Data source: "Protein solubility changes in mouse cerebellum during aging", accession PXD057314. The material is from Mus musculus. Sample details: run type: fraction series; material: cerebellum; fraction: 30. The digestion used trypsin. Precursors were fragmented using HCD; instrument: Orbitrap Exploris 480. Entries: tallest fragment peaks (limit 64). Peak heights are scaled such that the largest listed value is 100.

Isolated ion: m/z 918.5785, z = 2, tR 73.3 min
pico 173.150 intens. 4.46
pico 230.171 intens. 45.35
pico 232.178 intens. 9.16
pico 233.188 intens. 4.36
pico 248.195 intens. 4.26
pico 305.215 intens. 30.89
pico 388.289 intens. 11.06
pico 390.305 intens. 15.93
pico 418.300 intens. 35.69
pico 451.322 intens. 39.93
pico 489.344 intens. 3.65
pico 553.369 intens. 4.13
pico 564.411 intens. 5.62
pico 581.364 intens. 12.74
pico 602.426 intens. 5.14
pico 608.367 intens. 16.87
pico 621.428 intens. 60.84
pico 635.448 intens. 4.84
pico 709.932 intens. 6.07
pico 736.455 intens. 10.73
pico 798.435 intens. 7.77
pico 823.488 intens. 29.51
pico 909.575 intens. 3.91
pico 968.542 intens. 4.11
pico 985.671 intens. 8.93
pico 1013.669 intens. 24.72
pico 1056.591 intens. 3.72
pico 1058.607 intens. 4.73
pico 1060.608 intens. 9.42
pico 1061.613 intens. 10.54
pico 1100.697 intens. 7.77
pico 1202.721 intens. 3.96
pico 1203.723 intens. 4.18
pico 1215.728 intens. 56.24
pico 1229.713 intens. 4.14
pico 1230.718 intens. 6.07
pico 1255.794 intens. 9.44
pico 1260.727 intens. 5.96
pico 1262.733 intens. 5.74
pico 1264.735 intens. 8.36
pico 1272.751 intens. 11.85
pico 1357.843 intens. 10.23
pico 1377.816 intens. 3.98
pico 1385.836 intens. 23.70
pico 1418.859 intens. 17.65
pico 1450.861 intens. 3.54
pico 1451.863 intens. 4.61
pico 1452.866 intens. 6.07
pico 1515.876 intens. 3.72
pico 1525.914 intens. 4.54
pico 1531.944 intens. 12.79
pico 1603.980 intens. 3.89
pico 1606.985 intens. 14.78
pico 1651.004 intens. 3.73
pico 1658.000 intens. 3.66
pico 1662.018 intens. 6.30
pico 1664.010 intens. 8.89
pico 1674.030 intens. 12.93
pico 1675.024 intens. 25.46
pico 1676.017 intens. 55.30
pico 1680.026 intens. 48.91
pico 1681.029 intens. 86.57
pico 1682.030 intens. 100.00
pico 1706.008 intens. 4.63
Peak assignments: 451.322 = y1 +K[TMTpro] | 564.411 = y2 +I | 621.428 = y3 +G | 736.455 = y4 +D | 823.488 = y5 +S | 1255.794 = y6 +K[TMTpro] | 1418.859 = y7 +Y | 709.932 = y7++ | 418.300 = b1 +[TMTpro]-I | 581.364 = b2 +Y | 1013.669 = b3 +K[TMTpro] | 1100.697 = b4 +S | 1215.728 = b5 +D | 608.367 = b5++ | 1272.751 = b6 +G | 1385.836 = b7 +I | 390.305 = a1 | 553.369 = a2 | 985.671 = a3 | 1357.843 = a7 | 909.575 = precursor-H2O++ | 798.435 = int YK[TMTpro]SD | 305.215 = intact tag
Top candidate: [TMTpro]-IYK[TMTpro]SDGIK[TMTpro]
Match confidence: 99%
Close rivals: -
Modifications: a TMTpro tag on the N-terminus, a TMTpro tag on K3 and a TMTpro tag on K8
Formula: C66[13C]21H145N13[15N]6O22
Calculated mass: 1835.1338 Da
Mass error: +4.7 ppm
Intensity explained: 44%
Bonds covered: 7 of 7
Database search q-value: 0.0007
Neutral mass: 1835.142 Da
Order taken from the database: none